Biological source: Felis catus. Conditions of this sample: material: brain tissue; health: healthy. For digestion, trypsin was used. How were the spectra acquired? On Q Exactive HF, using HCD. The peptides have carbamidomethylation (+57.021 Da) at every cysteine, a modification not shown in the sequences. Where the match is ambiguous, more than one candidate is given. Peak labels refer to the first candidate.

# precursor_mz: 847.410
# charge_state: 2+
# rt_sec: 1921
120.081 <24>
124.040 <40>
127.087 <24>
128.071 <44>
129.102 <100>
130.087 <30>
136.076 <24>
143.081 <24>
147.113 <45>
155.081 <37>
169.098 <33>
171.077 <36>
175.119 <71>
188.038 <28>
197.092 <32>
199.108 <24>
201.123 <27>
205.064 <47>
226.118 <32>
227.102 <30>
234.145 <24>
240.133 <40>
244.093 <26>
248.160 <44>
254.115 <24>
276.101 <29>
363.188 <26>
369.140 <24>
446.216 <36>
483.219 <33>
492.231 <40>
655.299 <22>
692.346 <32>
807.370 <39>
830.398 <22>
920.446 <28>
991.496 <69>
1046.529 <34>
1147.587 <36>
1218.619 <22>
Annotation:
  147.113 y1
  248.160 y2
  363.188 y3
  492.231 y4
  692.346 y6
  807.370 y7
  920.446 y8
  991.496 y9
  1147.587 y11
  1218.619 y12
  129.102 y1-H2O
  130.087 y1-NH3
  254.115 b3-H2O
  483.219 b6-CH4SO
  276.101 internal-GM(+15.99)A
ID: GDVGM(+15.99)AGVAIDTVEDTK
Conf.: 0.99
Monoisotopic mass: 1692.7876 Da
Backbone bonds with an ion: 10 of 16
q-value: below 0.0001
Source protein: Methylmalonyl-CoA mutase, mitochondrial (MMUT, A0ABI7YG47)
Organism: Felis catus
Measured neutral mass: 1692.805 Da
Residues the ladder does not order: G1-M5, G7-V8, T12-V13